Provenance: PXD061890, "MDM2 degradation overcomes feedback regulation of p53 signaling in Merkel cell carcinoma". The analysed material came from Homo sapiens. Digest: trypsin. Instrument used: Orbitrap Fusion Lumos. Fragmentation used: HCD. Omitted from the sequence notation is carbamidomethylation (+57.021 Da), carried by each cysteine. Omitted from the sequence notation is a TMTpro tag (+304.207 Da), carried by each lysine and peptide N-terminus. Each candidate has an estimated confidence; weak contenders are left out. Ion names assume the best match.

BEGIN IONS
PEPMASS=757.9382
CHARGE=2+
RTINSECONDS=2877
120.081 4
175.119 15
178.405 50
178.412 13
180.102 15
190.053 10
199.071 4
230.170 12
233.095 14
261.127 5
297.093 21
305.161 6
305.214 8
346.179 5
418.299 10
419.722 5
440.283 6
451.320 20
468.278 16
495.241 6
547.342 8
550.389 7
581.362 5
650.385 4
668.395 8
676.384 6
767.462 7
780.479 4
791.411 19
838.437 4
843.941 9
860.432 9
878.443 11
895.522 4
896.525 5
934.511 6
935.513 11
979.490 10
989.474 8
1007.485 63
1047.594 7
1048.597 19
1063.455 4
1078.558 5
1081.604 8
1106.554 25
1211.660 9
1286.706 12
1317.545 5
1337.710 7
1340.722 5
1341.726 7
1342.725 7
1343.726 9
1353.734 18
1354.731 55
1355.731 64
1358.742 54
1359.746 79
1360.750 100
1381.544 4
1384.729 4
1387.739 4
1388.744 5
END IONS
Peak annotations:
* 120.081 = imm. F
* 175.119 = y1+
* 305.161 = y2-NH3+
* 305.214 = tag ion
* 440.283 = a1+
* 468.278 = b1+
* 581.362 = b2+
* 650.385 = b3-H2O+
* 668.395 = b3+
* 767.462 = b4+
* 895.522 = b5+
* 934.511 = y8+
* 935.513 = b6-NH3+
* 1047.594 = y9+
Peptide: YLSVQGQLFR (prob. 90%)
Mods: only the fixed ones; Error: +2.7 ppm; Cleavages seen: 6 of 9; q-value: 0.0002; Protein match: Mitochondrial carrier homolog 1 (MTCH1, Q9NZJ7); Protein positions: 362-371; Neutral mass: 1513.862 Da; Residues the ladder does not order: G6-F9